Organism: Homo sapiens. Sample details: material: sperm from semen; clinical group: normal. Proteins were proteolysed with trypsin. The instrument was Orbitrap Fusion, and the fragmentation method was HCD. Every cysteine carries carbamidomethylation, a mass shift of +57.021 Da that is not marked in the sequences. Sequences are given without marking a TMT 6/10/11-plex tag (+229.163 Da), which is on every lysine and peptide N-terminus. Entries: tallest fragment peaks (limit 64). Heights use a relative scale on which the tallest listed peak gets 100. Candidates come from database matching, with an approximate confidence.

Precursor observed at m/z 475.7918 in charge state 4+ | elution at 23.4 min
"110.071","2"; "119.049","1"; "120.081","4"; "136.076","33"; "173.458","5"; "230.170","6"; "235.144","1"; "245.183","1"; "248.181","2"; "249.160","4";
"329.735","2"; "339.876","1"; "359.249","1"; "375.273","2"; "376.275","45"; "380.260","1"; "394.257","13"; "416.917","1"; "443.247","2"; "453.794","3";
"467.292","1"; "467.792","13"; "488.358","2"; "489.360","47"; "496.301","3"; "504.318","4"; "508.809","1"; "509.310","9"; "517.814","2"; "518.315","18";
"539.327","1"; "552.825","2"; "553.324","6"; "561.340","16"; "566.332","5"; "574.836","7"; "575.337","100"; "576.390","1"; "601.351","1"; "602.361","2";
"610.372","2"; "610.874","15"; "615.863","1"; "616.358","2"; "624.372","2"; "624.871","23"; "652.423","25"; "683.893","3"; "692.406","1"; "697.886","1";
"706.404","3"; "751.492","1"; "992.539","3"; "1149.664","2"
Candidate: AKEFTNVYIK
Probability correct: 99%
Modifications: only the fixed ones
Molecular formula: C81[13C]12H149N16[15N]3O22
Precursor error: -3.0 ppm
Matched intensity: 78%
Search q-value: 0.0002
Observed mass: 1899.138 Da
Order not shown by the fragments: A1-K2
Matched peaks: 376.275 y(1), 489.360 y(2), 245.183 y(2)^2+, 652.423 y(3), 751.492 y(4), 329.735 b(2)^2+, 394.257 b(3)^2+, 467.792 b(4)^2+, 518.315 b(5)^2+, 1149.664 b(6), 575.337 b(6)^2+, 624.871 b(7)^2+, 706.404 b(8)^2+, 359.249 y(1)-NH3, 509.310 b(5)-H2O^2+, 566.332 b(6)-H2O^2+, 615.863 b(7)-H2O^2+, 616.358 b(7)-NH3^2+, 697.886 b(8)-NH3^2+, 120.081 Imm-F, 136.076 Imm-Y, 230.170 cleaved tag